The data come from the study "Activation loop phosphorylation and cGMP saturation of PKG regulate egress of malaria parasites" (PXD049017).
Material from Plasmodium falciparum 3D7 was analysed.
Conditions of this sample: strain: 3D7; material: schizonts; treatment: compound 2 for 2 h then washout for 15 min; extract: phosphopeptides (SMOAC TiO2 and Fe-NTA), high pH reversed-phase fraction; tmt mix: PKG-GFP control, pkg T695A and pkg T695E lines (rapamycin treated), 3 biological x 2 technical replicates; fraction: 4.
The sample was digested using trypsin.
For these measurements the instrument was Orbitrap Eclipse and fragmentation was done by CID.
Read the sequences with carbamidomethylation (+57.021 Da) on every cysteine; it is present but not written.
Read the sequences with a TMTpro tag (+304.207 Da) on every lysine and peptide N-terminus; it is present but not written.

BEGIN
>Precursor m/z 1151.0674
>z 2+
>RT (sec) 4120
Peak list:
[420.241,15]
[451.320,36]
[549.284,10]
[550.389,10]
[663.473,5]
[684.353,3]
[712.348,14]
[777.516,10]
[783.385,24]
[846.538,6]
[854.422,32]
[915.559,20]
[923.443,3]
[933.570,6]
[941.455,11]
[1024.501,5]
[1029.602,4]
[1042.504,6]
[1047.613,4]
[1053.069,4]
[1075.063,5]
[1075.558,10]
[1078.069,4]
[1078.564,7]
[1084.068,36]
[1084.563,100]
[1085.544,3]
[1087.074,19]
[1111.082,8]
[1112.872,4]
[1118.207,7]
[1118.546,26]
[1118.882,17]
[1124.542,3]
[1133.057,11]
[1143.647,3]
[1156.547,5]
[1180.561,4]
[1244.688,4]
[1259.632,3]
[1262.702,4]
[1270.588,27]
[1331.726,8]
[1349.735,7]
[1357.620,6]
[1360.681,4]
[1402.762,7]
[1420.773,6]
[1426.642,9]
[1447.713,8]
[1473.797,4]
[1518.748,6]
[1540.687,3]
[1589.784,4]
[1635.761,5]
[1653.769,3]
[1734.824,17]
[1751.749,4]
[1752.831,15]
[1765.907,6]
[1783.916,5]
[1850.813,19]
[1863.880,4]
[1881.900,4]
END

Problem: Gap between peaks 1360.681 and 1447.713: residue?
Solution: The spacing of 87.032 matches serine (S), whose residue mass is 87.032.

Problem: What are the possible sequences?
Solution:
1. DEYAASTNNSS(ph)NLVK [confident, 99%]

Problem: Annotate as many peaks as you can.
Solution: b1+ = 420.241 | y1+ = 451.320 | b2+ = 549.284 | y2+ = 550.389 | y3+ = 663.473 | a3+ = 684.353 | b3+ = 712.348 | y4+ = 777.516 | b4+ = 783.385 | y5-H3PO4+ = 846.538 | b5+ = 854.422 | b6-H2O+ = 923.443 | y6-H3PO4+ = 933.570 | b6+ = 941.455 | b7-H2O+ = 1024.501 | b7+ = 1042.504 | y7-H3PO4+ = 1047.613 | b8+ = 1156.547 | y8+ = 1259.632 | y9-H3PO4+ = 1262.702 | b9+ = 1270.588 | y10-H3PO4+ = 1349.735 | b10+ = 1357.620 | y9+ = 1360.681 | y11-H3PO4+ = 1420.773 | b11-H3PO4+ = 1426.642 | y10+ = 1447.713 | y11+ = 1518.748 | b12-H3PO4+ = 1540.687 | y12+ = 1589.784 | b13-H3PO4+ = 1653.769 | b13+ = 1751.749 | y14-H3PO4+ = 1783.916 | b14+ = 1850.813 | y14-H2O+ = 1863.880 | y14+ = 1881.900

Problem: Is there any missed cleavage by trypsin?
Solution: No missed sites.

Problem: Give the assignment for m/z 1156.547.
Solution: The signal at m/z 1156.547 is annotated b8+: the first 8 residues (DEYAASTN), charge 1+.